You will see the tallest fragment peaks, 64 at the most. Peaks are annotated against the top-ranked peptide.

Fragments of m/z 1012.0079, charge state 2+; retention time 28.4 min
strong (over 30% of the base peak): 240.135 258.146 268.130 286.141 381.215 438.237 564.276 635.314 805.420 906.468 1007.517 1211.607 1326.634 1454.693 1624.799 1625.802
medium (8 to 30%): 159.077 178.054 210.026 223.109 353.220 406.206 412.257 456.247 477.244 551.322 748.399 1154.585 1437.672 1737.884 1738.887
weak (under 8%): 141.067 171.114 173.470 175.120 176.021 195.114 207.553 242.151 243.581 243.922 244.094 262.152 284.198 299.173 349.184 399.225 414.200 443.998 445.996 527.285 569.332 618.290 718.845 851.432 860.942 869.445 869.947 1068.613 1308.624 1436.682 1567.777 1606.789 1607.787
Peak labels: y1 +R = 175.120 | y2 +S = 262.152 | y3 +S = 349.184 | y4 +G = 406.206 | y5 +A = 477.244 | y6 +S = 564.276 | y7 +A = 635.314 | y8 +L = 748.399 | y9 +G = 805.420 | y10 +T = 906.468 | y11 +T = 1007.517 | y12 +F = 1154.585 | y13 +G = 1211.607 | y14 +D = 1326.634 | y15 +Q = 1454.693 | y16 +L = 1567.777 | y17 +G = 1624.799 | y18 +I = 1737.884 | b2 +E(+57.02)V = 286.141 | b3 +I = 399.225 | b4 +G = 456.247 | b5 +L = 569.332 | b8 +QDG = 869.445 | y7-NH3 = 618.290 | y14-H2O = 1308.624 | y15-H2O = 1436.682 | y15-NH3 = 1437.672 | y15-H2O 2+ = 718.845 | y17-H2O = 1606.789 | y17-NH3 = 1607.787 | b2-H2O = 268.130 | b3-H2O = 381.215 | b4-H2O = 438.237 | b5-H2O = 551.322 | b8-H2O = 851.432 | a1 = 159.077 | a2 = 258.146 | IG internal = 171.114 | LQ internal = 242.151 | QD internal = 244.094 | IGL internal = 284.198 | GLQ internal = 299.173 | IGLQ internal = 412.257 | GLQD internal = 414.200 | y17 isotope = 1625.802 | y18 isotope = 1738.887
ID: E(+57.02)VIGLQDGFTTGLASAGSSR [long shot]; else (+57.02)-EVIGLQDGFTTGLASAGSSR [long shot]
The doubt is over which residue is modified.
Precursor neutral mass: 2022.001 Da

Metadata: Taxonomy: Candidatus Kuenenia stuttgartensis. Experimental condition: run type: fraction series; strain: CSTR1; material: cell extract; extract: size exclusion fraction F3 (0.5 mL); fraction: F3. Digestion enzyme: trypsin. The fragmentation method was HCD, and the measurements were made on Orbitrap Fusion.